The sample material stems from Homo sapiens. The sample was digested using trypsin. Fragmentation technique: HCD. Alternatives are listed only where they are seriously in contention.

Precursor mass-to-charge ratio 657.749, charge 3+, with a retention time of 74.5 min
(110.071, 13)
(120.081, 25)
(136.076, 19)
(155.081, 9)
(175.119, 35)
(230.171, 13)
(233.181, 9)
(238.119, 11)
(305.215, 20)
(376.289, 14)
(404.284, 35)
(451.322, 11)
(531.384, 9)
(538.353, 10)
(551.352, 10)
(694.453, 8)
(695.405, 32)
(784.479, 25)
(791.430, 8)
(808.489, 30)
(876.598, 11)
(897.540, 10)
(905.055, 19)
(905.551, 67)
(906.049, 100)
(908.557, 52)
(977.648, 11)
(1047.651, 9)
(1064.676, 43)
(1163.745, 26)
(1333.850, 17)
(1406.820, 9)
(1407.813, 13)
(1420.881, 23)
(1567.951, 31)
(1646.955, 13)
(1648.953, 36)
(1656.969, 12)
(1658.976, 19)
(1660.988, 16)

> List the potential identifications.
(tmtpro)-VFSGLVSTGLK(tmtpro)VR
Confidence in the match: confident
Other candidates: none close

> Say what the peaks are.
175.119 [y1] | 876.598 [y5] | 977.648 [y6] | 1064.676 [y7] | 1163.745 [y8] | 1333.850 [y10] | 1420.881 [y11] | 1567.951 [y12] | 784.479 [y12^2+] | 404.284 [b1] | 551.352 [b2] | 695.405 [b4] | 808.489 [b5] | 1047.651 [y7-17] | 376.289 [a1] | 120.081 [imm. F] | 305.215 [tag ion]

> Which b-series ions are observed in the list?
b1, b2, b4 and b5.